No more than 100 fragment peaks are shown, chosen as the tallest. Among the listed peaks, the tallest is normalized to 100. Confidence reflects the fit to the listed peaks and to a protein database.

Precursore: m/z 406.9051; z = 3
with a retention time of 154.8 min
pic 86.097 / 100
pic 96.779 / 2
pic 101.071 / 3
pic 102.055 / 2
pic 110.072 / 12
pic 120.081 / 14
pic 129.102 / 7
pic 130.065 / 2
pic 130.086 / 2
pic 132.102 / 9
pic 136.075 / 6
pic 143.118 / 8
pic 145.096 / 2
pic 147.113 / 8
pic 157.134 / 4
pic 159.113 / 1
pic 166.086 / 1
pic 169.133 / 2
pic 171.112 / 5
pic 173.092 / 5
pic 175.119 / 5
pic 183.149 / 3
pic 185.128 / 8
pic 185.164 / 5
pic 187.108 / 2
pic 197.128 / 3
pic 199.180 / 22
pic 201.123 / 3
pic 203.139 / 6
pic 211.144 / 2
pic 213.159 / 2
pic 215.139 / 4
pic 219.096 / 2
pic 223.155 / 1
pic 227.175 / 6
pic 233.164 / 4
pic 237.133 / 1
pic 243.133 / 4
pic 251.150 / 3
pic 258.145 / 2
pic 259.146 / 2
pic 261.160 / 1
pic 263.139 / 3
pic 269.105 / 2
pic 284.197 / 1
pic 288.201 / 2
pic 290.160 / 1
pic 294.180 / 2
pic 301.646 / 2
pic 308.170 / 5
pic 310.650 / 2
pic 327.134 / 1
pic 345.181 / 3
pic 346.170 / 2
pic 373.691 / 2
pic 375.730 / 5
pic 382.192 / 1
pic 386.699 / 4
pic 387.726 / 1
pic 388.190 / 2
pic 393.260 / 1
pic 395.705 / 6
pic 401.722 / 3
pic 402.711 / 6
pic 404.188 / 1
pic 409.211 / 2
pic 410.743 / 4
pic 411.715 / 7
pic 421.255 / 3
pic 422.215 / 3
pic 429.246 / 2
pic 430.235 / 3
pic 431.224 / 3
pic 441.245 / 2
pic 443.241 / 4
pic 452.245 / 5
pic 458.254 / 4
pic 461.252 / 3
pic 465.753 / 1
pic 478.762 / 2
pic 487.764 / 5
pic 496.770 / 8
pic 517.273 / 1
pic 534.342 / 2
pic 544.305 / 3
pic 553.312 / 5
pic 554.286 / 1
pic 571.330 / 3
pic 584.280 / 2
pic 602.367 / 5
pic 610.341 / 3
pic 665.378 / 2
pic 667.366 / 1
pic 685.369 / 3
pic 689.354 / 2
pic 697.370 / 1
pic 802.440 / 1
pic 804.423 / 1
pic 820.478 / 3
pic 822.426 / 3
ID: LIAVHLMHTAL - 0.50; or LLAVHLMHTAL - 0.50
The I/L forms fit the peaks equally well.
Measured neutral mass: 1217.693 Da
Interpreted peaks for the leading candidate:
86.097 → Imm-L/I
199.180 → a(2)
110.072 → Imm-H
132.102 → y(1)
143.118 → internal AV-28
185.128 → y(2)-18
496.770 → y(9)^2+
411.715 → y(7)^2+
402.711 → y(7)-18^2+
203.139 → y(2)
227.175 → b(2)
452.245 → y(8)-18^2+
553.312 → y(10)^2+
487.764 → y(9)-18^2+
173.092 → internal TA
308.170 → internal AVH
171.112 → internal AV
544.305 → b(10)^2+
822.426 → y(7)
461.252 → y(8)^2+
421.255 → internal IAVH
251.150 → internal HL
685.369 → y(6)
145.096 → internal TA-28
441.245 → y(4)
534.342 → b(5)
269.105 → internal MH
237.133 → internal VH
382.192 → internal HLM
284.197 → internal IAV
223.155 → internal HL-28
804.423 → y(7)-18

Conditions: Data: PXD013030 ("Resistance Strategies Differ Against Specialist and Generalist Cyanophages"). The sample: organism: Synechococcus; treatment: cyanophage infection. Digest: trypsin. The spectra come from Q Exactive, and fragmentation was by HCD.